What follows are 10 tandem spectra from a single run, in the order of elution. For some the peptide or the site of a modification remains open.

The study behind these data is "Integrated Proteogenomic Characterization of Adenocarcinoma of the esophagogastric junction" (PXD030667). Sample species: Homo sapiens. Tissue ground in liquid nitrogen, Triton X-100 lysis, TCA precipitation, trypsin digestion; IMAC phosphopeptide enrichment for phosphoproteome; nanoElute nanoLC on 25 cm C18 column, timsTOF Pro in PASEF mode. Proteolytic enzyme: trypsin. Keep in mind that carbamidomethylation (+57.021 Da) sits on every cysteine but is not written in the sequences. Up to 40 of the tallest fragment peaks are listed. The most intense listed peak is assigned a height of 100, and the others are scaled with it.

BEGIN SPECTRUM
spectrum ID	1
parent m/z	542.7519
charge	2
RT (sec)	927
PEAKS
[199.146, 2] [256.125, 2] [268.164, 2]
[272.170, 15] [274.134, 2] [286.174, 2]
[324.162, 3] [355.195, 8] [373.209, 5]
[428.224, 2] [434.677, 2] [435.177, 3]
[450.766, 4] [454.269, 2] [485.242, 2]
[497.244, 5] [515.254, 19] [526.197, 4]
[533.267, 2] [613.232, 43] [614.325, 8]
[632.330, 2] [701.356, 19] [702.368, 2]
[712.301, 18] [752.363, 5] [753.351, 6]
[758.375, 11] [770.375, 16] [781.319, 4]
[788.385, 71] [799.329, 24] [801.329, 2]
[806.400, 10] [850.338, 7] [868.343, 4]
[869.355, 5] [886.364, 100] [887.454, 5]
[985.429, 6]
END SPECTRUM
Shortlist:
- VVSSVSSS[+79.9663]PR [fairly confident]
- VVSSVSS[+79.9663]SPR [doubtful]
The site of the modification is ambiguous.
Backbone bonds with an ion: 7 of 9 | Precursor neutral mass: 1083.489 Da
Matched peaks (first sequence):
- b2, 199.146
- b3-18, 268.164
- y2, 272.170
- b3, 286.174
- b4-18, 355.195
- b4, 373.209
- y4-98, 428.224
- y8-18^2, 434.677
- y8-17^2, 435.177
- b5-18, 454.269
- y5-98, 515.254
- y4, 526.197
- y5, 613.232
- y6-98, 614.325
- y7-98, 701.356
- y6, 712.301
- y7-18, 781.319
- y8-98, 788.385
- y7, 799.329
- y8-18, 868.343
- y8, 886.364
- y9-98, 887.454
- y9, 985.429

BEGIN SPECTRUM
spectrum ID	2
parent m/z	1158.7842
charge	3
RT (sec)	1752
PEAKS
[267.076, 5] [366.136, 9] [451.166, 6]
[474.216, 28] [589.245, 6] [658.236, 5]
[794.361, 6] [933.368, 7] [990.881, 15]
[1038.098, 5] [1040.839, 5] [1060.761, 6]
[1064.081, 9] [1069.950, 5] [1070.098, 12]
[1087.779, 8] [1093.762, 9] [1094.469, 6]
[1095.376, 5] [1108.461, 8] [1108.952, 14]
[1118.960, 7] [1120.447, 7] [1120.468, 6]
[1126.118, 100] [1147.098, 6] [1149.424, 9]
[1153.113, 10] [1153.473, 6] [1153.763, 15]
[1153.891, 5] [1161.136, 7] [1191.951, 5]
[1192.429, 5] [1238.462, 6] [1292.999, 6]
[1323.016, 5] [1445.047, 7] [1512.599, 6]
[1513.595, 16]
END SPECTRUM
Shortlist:
- VS[+79.9663]PSPSQESLS[+79.9663]SSKSDTDTGVCSGTDEDPDDK [doubtful]
- VS[+79.9663]PSPSQESLSSSKS[+79.9663]DTDTGVCSGTDEDPDDK [doubtful]
- VS[+79.9663]PSPSQESLSSS[+79.9663]KSDTDTGVCSGTDEDPDDK [doubtful]
- VS[+79.9663]PSPSQESLSS[+79.9663]SKSDTDTGVCSGTDEDPDDK [doubtful]
The site of the modification is ambiguous.
Precursor neutral mass: 3473.331 Da
Matched peaks (first sequence):
- b2, 267.076
- b4, 451.166
- y4, 474.216
- y5, 589.245
- b8-98, 794.361
- b21-98^2, 1069.950
- y30^3, 1070.098
- y21^2, 1108.461
- b21^2, 1118.960
- parent-98^3, 1126.118
- parent-17^3, 1153.113
- y22^2, 1191.951
- y11, 1238.462
- y28^2, 1512.599

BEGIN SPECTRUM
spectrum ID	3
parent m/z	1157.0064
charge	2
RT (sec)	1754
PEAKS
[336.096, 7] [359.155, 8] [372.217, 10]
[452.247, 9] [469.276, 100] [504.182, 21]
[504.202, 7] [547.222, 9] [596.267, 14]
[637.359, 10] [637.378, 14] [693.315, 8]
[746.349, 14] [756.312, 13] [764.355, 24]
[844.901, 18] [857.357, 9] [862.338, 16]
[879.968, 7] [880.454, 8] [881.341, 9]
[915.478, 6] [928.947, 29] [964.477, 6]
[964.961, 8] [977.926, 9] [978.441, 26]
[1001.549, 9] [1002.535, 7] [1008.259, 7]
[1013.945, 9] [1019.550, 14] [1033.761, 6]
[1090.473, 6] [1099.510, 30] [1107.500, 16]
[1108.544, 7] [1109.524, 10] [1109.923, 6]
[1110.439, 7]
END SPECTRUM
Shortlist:
- ESAAPAS[+79.9663]PAPSPAPS[+79.9663]PTPAPPQK [doubtful]
- ESAAPAS[+79.9663]PAPSPAPSPT[+79.9663]PAPPQK [doubtful]
- ESAAPASPAPS[+79.9663]PAPS[+79.9663]PTPAPPQK [doubtful]
- ESAAPASPAPS[+79.9663]PAPSPT[+79.9663]PAPPQK [doubtful]
The site of the modification is ambiguous.
Precursor neutral mass: 2311.998 Da
Matched peaks (first sequence):
- internal PAS[+79.9663], 336.096
- b4, 359.155
- y3, 372.217
- y4-17, 452.247
- y4, 469.276
- internal PAS[+79.9663]PA, 504.182
- b7-98, 596.267
- y6, 637.359
- b8-98, 693.315
- b9-98, 764.355
- y17-98^2, 844.901
- b9, 862.338
- y19-98^2, 928.947
- y20-98^2, 964.477
- y19^2, 977.926
- y10-98, 1001.549
- y10, 1099.510

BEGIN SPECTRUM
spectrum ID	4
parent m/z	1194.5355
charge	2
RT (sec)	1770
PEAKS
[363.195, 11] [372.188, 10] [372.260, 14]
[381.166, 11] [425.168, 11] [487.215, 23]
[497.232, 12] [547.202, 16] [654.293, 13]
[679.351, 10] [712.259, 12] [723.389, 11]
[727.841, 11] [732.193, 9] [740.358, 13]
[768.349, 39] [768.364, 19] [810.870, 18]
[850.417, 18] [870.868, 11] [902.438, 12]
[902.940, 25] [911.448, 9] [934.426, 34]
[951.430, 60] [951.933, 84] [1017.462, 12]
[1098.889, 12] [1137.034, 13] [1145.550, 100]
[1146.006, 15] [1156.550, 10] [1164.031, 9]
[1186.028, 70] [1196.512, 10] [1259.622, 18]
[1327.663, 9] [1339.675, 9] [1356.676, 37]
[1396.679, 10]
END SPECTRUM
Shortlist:
- DKDQPPSPS[+79.9663]PPPQSEALSSTSR [fairly confident]
Backbone bonds with an ion: 7 of 21 | Precursor neutral mass: 2387.056 Da
Matched peaks:
- y3, 363.195
- internal KDQ, 372.188
- b4, 487.215
- a7, 740.358
- b7, 768.349
- y15^2, 810.870
- y8, 850.417
- y18-98^2, 902.438
- y18-98^2 13C, 902.940
- b9-98, 934.426
- y18^2, 951.430
- y18^2 13C, 951.933
- y21^2, 1137.034
- parent-98^2, 1145.550
- parent-17^2, 1186.028
- y12, 1259.622
- y13-17, 1339.675
- y13, 1356.676

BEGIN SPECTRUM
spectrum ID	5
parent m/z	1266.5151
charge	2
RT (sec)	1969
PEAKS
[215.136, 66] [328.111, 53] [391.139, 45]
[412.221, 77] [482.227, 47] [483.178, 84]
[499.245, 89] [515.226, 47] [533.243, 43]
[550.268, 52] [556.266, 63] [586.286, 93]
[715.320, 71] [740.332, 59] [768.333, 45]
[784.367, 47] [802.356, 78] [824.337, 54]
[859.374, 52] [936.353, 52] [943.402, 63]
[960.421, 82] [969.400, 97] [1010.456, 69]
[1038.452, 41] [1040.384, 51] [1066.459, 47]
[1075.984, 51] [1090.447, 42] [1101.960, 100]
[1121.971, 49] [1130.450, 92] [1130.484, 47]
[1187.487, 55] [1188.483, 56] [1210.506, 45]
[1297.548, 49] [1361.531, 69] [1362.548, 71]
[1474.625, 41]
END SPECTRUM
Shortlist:
- TLS[+79.9663]QSSESGTLSSGPPGHTM[+15.9949]EVSC [doubtful]
- TLSQS[+79.9663]SESGTLSSGPPGHTM[+15.9949]EVSC [doubtful]
- T[+79.9663]LSQSSESGTLSSGPPGHTM[+15.9949]EVSC [doubtful]
- TLSQSS[+79.9663]ESGTLSSGPPGHTM[+15.9949]EVSC [doubtful]
The site of the modification is ambiguous.
Precursor neutral mass: 2531.016 Da
Matched peaks (first sequence):
- b2, 215.136
- b4-98, 412.221
- b5-98, 499.245
- b6-98, 586.286
- b7-98, 715.320
- b8-98, 802.356
- b9-98, 859.374
- y8, 936.353
- b10-98, 960.421
- y9-64, 969.400
- b10-18, 1040.384
- y10-64, 1066.459
- y10, 1130.450
- y11, 1187.487
- y11 13C, 1188.483
- y12-64, 1210.506
- y13-64, 1297.548
- y13, 1361.531
- y14, 1474.625

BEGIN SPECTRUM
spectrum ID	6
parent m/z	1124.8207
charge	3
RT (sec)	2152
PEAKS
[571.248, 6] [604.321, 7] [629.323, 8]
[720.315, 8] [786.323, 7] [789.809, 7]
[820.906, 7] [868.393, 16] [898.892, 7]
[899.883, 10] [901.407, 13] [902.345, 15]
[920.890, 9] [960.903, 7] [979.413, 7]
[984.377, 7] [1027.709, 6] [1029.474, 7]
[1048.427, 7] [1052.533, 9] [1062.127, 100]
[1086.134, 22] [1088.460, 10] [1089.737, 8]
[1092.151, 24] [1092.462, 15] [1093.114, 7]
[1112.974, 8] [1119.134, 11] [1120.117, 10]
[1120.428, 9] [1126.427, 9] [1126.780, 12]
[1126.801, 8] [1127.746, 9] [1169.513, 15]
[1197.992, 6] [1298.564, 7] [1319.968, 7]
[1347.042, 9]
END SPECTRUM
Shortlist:
- GMPPGLQGQSVSSGSSEIKS[+79.9663]DDEGDENLQDTK [doubtful]
- GMPPGLQGQSVSSGSSEIKSDDEGDENLQDT[+79.9663]K [doubtful]
- GMPPGLQGQSVSSGSS[+79.9663]EIKSDDEGDENLQDTK [doubtful]
- GMPPGLQGQSVSSGS[+79.9663]SEIKSDDEGDENLQDTK [doubtful]
The site of the modification is ambiguous.
Precursor neutral mass: 3371.440 Da
Matched peaks (first sequence):
- y5, 604.321
- b11, 1052.533
- y30^3, 1062.127
- parent-98^3, 1092.151
- b22^2, 1112.974
- parent-17^3, 1119.134

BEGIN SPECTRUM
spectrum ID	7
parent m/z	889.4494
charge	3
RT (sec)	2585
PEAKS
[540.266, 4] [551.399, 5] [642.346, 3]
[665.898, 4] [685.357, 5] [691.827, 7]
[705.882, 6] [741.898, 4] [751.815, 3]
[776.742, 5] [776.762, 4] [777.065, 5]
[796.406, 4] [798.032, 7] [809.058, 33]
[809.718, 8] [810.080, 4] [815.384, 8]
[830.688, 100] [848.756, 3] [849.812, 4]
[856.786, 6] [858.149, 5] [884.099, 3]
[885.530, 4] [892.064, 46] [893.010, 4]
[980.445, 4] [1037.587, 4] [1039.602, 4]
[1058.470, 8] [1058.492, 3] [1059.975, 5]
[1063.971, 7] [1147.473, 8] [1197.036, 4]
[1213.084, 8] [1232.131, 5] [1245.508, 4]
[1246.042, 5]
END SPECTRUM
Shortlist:
- LKPVIGVNTDPERS[+79.9663]EGHLCLPVR [tentative]
Precursor neutral mass: 2665.326 Da
Matched peaks:
- b5, 551.399
- y13^2, 815.384
- parent-98^3, 856.786
- y16^2, 980.445
- b10, 1037.587
- y18^2, 1058.492
- y21^2, 1213.084

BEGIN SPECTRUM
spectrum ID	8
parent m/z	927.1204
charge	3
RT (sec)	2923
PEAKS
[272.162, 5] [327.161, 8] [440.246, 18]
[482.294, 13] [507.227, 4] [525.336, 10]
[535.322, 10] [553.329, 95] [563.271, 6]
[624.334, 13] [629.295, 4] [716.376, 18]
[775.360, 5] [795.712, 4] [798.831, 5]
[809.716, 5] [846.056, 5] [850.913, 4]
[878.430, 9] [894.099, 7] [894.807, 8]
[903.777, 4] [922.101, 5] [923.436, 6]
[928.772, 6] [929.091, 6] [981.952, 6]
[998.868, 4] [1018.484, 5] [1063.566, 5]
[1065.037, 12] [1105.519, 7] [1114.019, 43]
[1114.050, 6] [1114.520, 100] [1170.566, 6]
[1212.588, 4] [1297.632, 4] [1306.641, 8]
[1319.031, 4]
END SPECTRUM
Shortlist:
- APASLLPPAPEHS[+79.9663]PPSSPLTQPPEGPK [tentative]
- APASLLPPAPEHSPPSS[+79.9663]PLTQPPEGPK [doubtful]
The site of the modification is ambiguous.
Precursor neutral mass: 2778.339 Da
Matched peaks (first sequence):
- b4, 327.161
- b5, 440.246
- internal PASLL, 482.294
- a6, 525.336
- b6-18, 535.322
- b6, 553.329
- y6, 624.334
- internal PPAPEH, 629.295
- y14^2, 716.376
- y10, 1063.566
- y21-98^2, 1065.037
- y21-17^2, 1105.519
- y21^2, 1114.019
- y21^2 13C, 1114.520
- y22^2, 1170.566
- y25-17^2, 1297.632

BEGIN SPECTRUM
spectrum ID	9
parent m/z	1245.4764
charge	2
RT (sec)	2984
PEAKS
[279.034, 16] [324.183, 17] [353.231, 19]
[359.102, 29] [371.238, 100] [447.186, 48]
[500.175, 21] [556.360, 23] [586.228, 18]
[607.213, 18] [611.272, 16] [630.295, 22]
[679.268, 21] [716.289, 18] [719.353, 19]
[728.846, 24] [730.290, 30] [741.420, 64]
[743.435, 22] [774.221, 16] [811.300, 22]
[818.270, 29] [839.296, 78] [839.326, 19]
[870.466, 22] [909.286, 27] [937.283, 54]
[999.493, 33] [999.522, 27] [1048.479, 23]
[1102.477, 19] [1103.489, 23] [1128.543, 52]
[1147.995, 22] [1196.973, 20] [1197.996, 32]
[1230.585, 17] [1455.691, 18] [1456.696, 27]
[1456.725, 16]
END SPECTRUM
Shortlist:
- T[+79.9663]FSECS[+79.9663]YPETEEEGEALPVR [tentative]
- TFS[+79.9663]ECS[+79.9663]YPETEEEGEALPVR [doubtful]
The site of the modification is ambiguous.
Precursor neutral mass: 2488.938 Da
Matched peaks (first sequence):
- y3-18, 353.231
- y3, 371.238
- b4-98, 447.186
- b5-98, 607.213
- y13-18^2, 719.353
- y7, 741.420
- b6-98, 774.221
- y8, 870.466
- b7-98, 937.283
- y10, 1128.543
- y13, 1455.691
- y13 13C, 1456.696

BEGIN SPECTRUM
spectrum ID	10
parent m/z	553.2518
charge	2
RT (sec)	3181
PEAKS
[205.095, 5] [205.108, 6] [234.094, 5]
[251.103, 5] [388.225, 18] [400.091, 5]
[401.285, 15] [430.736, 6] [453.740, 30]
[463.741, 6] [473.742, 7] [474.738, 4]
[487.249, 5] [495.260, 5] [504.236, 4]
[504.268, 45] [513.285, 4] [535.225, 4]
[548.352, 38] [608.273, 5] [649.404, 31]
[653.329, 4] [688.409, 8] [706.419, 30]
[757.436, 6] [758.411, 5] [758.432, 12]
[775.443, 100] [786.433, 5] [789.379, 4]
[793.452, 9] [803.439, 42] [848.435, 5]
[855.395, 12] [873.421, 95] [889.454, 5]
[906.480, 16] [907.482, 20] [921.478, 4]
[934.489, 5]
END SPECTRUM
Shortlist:
- TMS[+79.9663]GTFLLR [confident]
Backbone bonds with an ion: 5 of 8 | Precursor neutral mass: 1104.489 Da
Matched peaks:
- y7-98^2, 388.225
- b3, 400.091
- y3, 401.285
- y8-98^2, 453.740
- parent-98^2, 504.268
- y4, 548.352
- y5, 649.404
- y6-18, 688.409
- y6, 706.419
- y7-98, 775.443
- y7-18, 855.395
- y7, 873.421
- y8-98, 906.480